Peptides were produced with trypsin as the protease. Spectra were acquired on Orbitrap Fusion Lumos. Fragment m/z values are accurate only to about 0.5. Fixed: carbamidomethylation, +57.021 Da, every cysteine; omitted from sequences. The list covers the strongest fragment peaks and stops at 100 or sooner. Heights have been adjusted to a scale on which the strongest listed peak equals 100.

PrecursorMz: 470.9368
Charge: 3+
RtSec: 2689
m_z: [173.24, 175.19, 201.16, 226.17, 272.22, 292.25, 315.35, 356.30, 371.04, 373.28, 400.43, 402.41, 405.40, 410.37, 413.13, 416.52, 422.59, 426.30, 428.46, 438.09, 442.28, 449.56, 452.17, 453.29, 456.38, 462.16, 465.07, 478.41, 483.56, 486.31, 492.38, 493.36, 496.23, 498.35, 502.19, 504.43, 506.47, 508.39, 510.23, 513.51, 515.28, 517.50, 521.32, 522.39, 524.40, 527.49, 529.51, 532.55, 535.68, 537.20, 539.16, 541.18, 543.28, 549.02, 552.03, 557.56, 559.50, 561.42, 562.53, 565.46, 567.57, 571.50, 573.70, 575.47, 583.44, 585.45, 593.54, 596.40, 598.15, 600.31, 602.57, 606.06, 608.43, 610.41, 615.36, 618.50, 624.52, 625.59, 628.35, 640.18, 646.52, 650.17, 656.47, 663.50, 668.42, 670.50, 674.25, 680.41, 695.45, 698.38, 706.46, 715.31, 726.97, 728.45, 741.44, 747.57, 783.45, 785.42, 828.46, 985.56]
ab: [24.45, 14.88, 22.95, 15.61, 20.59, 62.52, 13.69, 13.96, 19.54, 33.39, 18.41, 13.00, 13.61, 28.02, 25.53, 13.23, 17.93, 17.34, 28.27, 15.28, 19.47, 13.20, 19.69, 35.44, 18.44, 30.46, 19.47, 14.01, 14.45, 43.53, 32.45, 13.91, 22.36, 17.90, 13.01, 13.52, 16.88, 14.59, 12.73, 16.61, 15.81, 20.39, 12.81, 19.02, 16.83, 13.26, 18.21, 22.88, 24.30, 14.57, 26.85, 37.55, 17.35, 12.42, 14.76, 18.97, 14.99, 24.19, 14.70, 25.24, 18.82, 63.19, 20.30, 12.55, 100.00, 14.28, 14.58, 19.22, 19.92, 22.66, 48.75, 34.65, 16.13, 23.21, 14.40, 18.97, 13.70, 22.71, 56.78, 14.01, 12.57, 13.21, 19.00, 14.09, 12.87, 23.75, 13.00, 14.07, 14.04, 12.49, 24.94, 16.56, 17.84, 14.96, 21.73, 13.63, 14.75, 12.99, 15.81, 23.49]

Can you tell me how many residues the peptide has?
Residue count: 13.

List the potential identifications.
LSPKSDLSPLTPR
Match confidence: 99%

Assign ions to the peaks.
| m/z | ion |
|---|---|
| 175.19 | y_1 |
| 272.22 | y_2 |
| 373.28 | y_3 |
| 486.31 | y_4 |
| 583.44 | y_5 |
| 292.25 | y_5^2+ |
| 670.50 | y_6 |
| 783.45 | y_7 |
| 985.56 | y_9 |
| 557.56 | y_10^2+ |
| 606.06 | y_11^2+ |
| 201.16 | b_2 |
| 426.30 | b_4 |
| 628.35 | b_6 |
| 741.44 | b_7 |
| 828.46 | b_8 |

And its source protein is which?
Microtubule-associated protein 1B (MAP1B, A0A6J0TBL4), residues 1771 to 1783.